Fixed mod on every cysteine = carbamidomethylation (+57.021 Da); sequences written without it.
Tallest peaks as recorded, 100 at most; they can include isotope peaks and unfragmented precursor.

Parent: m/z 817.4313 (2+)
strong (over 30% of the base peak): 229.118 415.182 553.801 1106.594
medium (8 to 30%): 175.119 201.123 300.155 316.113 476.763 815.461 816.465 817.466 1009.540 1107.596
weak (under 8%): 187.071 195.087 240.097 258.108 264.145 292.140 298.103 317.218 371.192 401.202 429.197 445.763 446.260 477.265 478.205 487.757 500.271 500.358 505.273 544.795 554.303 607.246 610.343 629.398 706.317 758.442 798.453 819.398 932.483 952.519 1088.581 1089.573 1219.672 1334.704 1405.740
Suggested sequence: VEADIPGHGQ[+0.9840]EVLIR, almost certain
Monoisotopic mass: 1632.8471 Da; Error: +0.6 ppm; Cleavages seen: 11 of 14; Neutral mass: 1632.848 Da; Residues the ladder does not order: V1-E2, V12-I14
Marked peaks: y1 175.12, AD internal 187.07, GH internal 195.09, a2 201.12, b2 229.12, PGH internal 292.14, EAD-H2O internal 298.10, b3 300.16, EAD internal 316.11, b4 415.18, EADI internal 429.20, y8++ 476.76, y8++ isotope 477.27, PGHGQ[+0.9840] internal 478.21, y4 500.36, y9++ 505.27, y10-H2O++ 544.80, y10++ 553.80, y10++ isotope 554.30, PGHGQ[+0.9840]E internal 607.25, y11++ 610.34, y5 629.40, y6 758.44, y7 815.46, b8 819.40, y8 952.52, y9 1009.54, y10-H2O 1088.58, y10-NH3 1089.57, y10 1106.59, y10 isotope 1107.60, y11 1219.67, y12 1334.70, y13 1405.74

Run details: Sample species: Homo sapiens. Peptides were generated by digestion with trypsin. The peptide ions were fragmented by HCD.